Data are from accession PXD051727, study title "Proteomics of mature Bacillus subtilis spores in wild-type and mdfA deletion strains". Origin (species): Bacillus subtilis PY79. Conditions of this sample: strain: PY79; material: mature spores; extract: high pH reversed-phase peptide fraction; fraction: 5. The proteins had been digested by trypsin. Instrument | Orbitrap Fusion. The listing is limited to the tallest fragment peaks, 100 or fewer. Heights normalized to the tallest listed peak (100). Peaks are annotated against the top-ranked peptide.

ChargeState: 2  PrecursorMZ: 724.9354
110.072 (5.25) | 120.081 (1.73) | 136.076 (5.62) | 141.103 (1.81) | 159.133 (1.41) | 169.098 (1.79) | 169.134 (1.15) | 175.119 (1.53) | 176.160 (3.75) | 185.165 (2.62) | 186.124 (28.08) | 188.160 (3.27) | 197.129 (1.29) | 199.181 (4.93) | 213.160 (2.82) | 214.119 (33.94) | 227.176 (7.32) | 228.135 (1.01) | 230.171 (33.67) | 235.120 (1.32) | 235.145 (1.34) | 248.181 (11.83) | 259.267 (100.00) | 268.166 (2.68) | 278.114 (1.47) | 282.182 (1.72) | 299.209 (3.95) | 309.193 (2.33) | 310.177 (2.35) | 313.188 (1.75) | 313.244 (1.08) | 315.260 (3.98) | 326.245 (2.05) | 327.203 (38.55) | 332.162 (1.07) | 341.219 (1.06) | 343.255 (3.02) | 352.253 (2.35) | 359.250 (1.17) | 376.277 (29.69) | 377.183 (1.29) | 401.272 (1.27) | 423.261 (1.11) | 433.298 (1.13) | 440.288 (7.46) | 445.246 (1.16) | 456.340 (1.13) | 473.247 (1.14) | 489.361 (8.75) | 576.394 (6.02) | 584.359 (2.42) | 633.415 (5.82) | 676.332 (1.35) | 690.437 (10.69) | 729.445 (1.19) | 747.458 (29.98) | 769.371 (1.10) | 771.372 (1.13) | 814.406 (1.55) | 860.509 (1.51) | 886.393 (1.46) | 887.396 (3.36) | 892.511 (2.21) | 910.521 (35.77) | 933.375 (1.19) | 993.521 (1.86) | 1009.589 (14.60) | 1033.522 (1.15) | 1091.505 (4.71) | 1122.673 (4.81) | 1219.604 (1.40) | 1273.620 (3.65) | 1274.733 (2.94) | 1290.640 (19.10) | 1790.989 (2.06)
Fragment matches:
- y1 +K(tmt), 376.277
- y2 +I, 489.361
- y3 +S, 576.394
- y4 +G, 633.415
- y5 +G, 690.437
- y6 +G, 747.458
- y7 +Y, 910.521
- y8 +V, 1009.589
- y9 +L, 1122.673
- b2 +NV, 214.119
- b3 +L, 327.203
- b4 +L, 440.288
- y1-NH3, 359.250
- y6-H2O, 729.445
- y7-H2O, 892.511
- b3-H2O, 309.193
- b3-NH3, 310.177
- b4-NH3, 423.261
- a2, 186.124
- a3, 299.209
- internal VL-CO, 185.165
- internal LL-CO, 199.181
- internal VL, 213.160
- internal LL, 227.176
- internal YGG, 278.114
- internal VLL, 326.245
- internal VYGG, 377.183
- immonium Y, 136.076
- intact tag, 230.171
Best candidate: NVLLVYGGGSIK(tmt) (99%)
Mods: a TMT 6/10/11-plex tag on K12; Formula: C64[13C]4H114N15[15N]O18; Precursor error: -2.7 ppm; Bonds covered: 10 of 11; Measured neutral mass: 1447.856 Da; Order not shown by the fragments: N1-V2